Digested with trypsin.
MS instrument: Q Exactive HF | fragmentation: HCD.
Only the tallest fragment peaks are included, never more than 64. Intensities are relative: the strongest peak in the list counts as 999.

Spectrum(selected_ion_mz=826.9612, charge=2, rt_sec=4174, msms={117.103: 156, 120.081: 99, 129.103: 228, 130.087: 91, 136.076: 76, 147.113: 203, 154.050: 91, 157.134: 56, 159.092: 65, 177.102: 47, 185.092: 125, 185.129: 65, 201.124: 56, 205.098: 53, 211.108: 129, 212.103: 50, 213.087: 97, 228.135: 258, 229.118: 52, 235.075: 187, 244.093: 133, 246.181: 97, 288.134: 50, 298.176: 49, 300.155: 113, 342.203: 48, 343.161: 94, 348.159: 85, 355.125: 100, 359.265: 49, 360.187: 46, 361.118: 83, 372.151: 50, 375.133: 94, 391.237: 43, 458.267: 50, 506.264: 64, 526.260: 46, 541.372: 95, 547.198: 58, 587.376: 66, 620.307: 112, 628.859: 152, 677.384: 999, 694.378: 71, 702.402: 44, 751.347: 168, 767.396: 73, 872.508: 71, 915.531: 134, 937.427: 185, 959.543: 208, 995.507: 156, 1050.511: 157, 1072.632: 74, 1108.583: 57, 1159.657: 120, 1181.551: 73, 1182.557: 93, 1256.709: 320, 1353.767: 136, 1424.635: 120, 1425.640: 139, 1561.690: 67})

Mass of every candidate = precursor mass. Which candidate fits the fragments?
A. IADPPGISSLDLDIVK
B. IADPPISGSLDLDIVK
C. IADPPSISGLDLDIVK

IADPPSISGLDLDIVK, labeled C. Count of matched b and y ions: 12 for A, 14 for B and 16 for C.

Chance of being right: 99%
Fragment annotation: 147.11 [y1] | 246.18 [y2] | 359.27 [y3] | 587.38 [y5] | 702.40 [y6] | 872.51 [y8] | 959.54 [y9] | 1072.63 [y10] | 1159.66 [y11] | 1256.71 [y12] | 628.86 [y12 2+] | 1353.77 [y13] | 677.38 [y13 2+] | 185.13 [b2] | 300.16 [b3] | 694.38 [b7] | 129.10 [y1-H2O] | 130.09 [y1-NH3] | 157.13 [a2] | 298.18 [int(PSI)] | 342.20 [int(LDL)]